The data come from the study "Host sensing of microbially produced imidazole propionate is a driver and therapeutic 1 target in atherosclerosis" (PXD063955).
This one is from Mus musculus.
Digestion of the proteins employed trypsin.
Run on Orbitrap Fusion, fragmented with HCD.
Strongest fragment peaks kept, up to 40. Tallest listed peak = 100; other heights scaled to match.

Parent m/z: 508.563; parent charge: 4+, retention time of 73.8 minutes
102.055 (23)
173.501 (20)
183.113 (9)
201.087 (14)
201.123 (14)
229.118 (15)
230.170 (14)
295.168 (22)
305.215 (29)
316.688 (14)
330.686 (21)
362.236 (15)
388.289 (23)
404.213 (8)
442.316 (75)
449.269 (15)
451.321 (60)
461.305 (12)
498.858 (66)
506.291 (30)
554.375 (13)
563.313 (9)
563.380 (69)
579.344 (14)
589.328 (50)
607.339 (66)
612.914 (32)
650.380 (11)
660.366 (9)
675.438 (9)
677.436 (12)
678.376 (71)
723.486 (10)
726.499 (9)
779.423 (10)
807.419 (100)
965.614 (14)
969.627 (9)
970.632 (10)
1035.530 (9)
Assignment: [+304.2071]-GSGTAEVELK[+304.2071]K[+304.2071]
Match confidence: 99%
Next best: none in contention
Modified residues: a TMTpro tag on the N-terminus, a TMTpro tag on K10 and a TMTpro tag on K11
Theoretical neutral mass: 2030.2193 Da
Cleavages seen: 10 of 10
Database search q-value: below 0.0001
Observed mass: 2030.223 Da
Identified fragments:
y1 +K[+304.2071]: 451.321
y2 2+ +K[+304.2071]: 442.316
y3 2+ +L: 498.858
y4 2+ +E: 563.380
y5 2+ +V: 612.914
y6 2+ +E: 677.436
b1 +[+304.2071]-G: 362.236
b2 +S: 449.269
b3 +G: 506.291
b4 +T: 607.339
b5 +A: 678.376
b6 +E: 807.419
b8 +VE: 1035.530
y4-H2O 2+: 554.375
b4-H2O: 589.328
b5-H2O: 660.366
a4: 579.344
a5: 650.380
a6: 779.423
int. AE: 201.087
int. EV-CO: 201.123
int. EV: 229.118
int. ELK[+304.2071]: 675.438
imm. E: 102.055
whole tag: 305.215